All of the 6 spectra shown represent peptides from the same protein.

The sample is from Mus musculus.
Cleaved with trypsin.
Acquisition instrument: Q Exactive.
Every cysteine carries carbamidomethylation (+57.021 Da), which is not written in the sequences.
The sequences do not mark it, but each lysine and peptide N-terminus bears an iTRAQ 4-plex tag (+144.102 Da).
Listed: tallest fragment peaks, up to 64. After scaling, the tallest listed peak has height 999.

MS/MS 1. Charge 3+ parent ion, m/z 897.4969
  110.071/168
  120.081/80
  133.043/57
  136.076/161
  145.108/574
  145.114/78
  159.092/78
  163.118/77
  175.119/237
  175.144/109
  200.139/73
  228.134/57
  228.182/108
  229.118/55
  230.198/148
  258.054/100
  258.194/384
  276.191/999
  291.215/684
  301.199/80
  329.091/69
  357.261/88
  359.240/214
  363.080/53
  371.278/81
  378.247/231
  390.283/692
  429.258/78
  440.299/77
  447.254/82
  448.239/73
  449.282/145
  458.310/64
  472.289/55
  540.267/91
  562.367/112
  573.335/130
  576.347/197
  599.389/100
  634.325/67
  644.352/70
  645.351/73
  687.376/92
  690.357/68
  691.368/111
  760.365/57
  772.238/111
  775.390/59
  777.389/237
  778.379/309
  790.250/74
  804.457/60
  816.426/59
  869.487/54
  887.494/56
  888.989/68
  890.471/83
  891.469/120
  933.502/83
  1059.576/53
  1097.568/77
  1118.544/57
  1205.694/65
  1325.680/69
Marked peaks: 291.215 y1 | 390.283 y2 | 576.347 y4 | 691.368 y5 | 804.457 y6 | 933.502 y7 | 1205.694 y8 | 1059.576 y16++ | 258.194 b1 | 371.278 b2 | 458.310 b3 | 573.335 b4 | 687.376 b5 | 887.494 b7 | 440.299 b3-H2O | 869.487 b7-H2O | 230.198 a1 | 145.108 intact tag
Top candidate: IISN[Deamidated]NLSNIEELKEIDADVK
Chance of being right: 98%

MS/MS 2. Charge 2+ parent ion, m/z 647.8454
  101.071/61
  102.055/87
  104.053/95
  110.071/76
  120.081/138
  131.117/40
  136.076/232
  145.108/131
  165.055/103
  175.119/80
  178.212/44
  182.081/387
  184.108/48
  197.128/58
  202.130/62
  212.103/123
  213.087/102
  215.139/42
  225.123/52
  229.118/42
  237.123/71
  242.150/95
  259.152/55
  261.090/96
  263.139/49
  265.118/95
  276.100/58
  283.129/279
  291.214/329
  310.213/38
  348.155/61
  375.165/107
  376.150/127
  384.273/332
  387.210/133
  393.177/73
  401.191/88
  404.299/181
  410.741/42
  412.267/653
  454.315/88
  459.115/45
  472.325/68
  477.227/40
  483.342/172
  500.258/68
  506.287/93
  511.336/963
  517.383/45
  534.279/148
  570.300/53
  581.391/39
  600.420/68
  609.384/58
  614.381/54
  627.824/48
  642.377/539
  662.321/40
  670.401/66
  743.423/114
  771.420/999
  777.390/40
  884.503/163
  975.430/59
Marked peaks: 182.081 y1 | 283.129 y2 | 202.130 b1 | 412.267 b3 | 511.336 b4 | 642.377 b5 | 771.420 b6 | 884.503 b7 | 265.118 y2-H2O | 393.177 y3-H2O | 384.273 a3 | 483.342 a4 | 614.381 a5 | 743.423 a6 | 242.150 LQ internal | 261.090 ME internal | 310.213 PIV internal | 101.071 imm Q | 102.055 imm E | 104.053 imm M | 136.076 imm Y | 145.108 intact tag
Top candidate: GPIVMELQTY
Chance of being right: 99%

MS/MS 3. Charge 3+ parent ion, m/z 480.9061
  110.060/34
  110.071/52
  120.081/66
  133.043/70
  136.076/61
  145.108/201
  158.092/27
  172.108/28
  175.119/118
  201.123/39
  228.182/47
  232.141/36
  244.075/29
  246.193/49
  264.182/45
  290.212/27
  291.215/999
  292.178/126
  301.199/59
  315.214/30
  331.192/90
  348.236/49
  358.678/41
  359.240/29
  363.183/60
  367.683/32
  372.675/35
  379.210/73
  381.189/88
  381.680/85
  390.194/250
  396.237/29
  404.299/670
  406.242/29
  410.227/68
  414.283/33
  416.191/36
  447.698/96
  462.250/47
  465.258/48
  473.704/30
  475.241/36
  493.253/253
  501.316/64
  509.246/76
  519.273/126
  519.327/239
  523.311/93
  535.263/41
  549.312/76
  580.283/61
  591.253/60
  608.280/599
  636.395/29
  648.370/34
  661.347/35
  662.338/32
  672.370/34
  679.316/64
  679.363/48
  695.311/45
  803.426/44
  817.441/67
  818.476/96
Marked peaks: 291.215 y1 | 404.299 y2 | 519.327 y3 | 679.363 y4 | 292.178 b1 | 379.210 b2 | 493.253 b3 | 608.280 b4 | 679.316 b5 | 501.316 y3-H2O | 661.347 y4-H2O | 475.241 b3-H2O | 591.253 b4-NH3 | 264.182 a1 | 465.258 a3 | 580.283 a4 | 244.075 T[Dehydrated]C internal | 120.081 imm F | 133.043 imm C(cam) | 145.108 intact tag
Top candidate: FSNDAT[Dehydrated]CDIK
Chance of being right: 90%

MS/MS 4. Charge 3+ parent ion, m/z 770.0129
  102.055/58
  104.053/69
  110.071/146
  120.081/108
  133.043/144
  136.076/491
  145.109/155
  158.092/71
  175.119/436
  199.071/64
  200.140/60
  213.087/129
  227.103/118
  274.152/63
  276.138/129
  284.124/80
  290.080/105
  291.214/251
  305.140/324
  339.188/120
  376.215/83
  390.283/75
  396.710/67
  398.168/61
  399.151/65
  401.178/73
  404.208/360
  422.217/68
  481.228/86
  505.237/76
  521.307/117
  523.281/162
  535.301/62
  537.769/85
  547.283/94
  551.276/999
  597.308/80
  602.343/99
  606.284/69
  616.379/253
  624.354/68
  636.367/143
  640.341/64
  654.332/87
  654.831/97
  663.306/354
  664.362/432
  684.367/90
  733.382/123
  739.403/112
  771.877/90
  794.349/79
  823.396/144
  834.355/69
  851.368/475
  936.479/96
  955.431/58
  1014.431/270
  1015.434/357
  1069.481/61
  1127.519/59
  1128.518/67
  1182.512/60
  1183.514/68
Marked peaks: 175.119 y1 | 505.237 y4 | 606.284 y5 | 663.306 y6 | 794.349 y7 | 851.368 y8 | 1014.431 y9 | 1127.519 y10 | 305.140 b1 | 404.208 b2 | 551.276 b3 | 664.362 b4 | 158.092 y1-NH3 | 401.178 y3-NH3 | 376.215 a2 | 523.281 a3 | 636.367 a4 | 290.080 CE internal | 102.055 imm E | 104.053 imm M | 120.081 imm F | 133.043 imm C(cam) | 136.076 imm Y | 145.109 intact tag | 1128.518 y10 isotope
Top candidate: CVFICENNLYGMGTSNER
Chance of being right: 99%

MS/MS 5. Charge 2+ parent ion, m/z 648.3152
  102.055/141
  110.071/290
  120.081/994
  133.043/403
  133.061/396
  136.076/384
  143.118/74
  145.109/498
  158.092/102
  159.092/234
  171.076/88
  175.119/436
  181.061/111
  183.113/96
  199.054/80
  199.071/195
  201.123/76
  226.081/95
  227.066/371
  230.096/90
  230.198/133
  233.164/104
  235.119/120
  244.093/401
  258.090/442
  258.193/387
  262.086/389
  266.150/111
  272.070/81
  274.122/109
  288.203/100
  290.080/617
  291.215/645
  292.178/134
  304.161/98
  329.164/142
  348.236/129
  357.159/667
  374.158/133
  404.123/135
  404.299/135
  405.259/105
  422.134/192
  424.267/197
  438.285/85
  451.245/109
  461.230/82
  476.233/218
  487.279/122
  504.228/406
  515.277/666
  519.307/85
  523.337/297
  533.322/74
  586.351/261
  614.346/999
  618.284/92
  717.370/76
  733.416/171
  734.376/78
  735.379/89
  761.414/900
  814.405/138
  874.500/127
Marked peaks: 133.061 y1 | 422.134 y3 | 258.193 b1 | 515.277 b3 | 614.346 b4 | 761.414 b5 | 874.500 b6 | 244.093 y2-H2O | 404.123 y3-H2O | 230.198 a1 | 487.279 a3 | 586.351 a4 | 733.416 a5 | 357.159 PCV internal | 504.228 PCVF internal | 102.055 imm E | 120.081 imm F | 133.043 imm C(cam) | 145.109 intact tag
Top candidate: LPCVFICEN
Chance of being right: 98%

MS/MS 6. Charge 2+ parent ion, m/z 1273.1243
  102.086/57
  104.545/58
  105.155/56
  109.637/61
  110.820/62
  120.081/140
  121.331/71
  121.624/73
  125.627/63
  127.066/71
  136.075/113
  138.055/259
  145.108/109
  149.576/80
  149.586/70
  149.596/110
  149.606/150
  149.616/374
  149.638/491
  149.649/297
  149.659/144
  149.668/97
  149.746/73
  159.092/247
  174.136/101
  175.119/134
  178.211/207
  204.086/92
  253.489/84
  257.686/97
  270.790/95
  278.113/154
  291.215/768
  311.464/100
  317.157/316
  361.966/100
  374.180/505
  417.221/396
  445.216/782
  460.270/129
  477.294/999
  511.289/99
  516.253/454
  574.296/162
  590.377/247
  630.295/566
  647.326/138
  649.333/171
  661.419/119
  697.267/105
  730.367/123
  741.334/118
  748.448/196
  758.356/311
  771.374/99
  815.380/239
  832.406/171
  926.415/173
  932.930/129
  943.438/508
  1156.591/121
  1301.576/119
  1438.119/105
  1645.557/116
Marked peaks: 291.215 y1 | 477.294 y2 | 590.377 y3 | 661.419 y4 | 748.448 y5 | 1156.591 y8 | 317.157 b2 | 374.180 b3 | 445.216 b4 | 516.253 b5 | 630.295 b6 | 758.356 b7 | 815.380 b8 | 943.438 b9 | 460.270 y2-NH3 | 741.334 b7-NH3 | 926.415 b9-NH3 | 1301.576 b12-NH3 | 174.136 a1 | 417.221 a4 | 278.113 YN internal | 120.081 imm F | 136.075 imm Y | 159.092 imm W | 145.108 intact tag
Top candidate: GDGAANQGQVFEAYNMSALWK
Chance of being right: 99%

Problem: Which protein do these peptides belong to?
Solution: Pyruvate dehydrogenase E1 component subunit alpha, testis-specific form, mitochondrial (Pdha2, P35487).

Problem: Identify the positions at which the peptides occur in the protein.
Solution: FSNDATCDIK (31-40), GDGAANQGQVFEAYNMSALWK (196-216), LPCVFICEN (217-225), CVFICENNLYGMGTSNER (219-236), GPIVMELQTY (279-288), IISNNLSNIEELKEIDADVK (325-344).

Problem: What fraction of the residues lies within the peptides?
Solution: 81 of 391 residues; coverage 21%.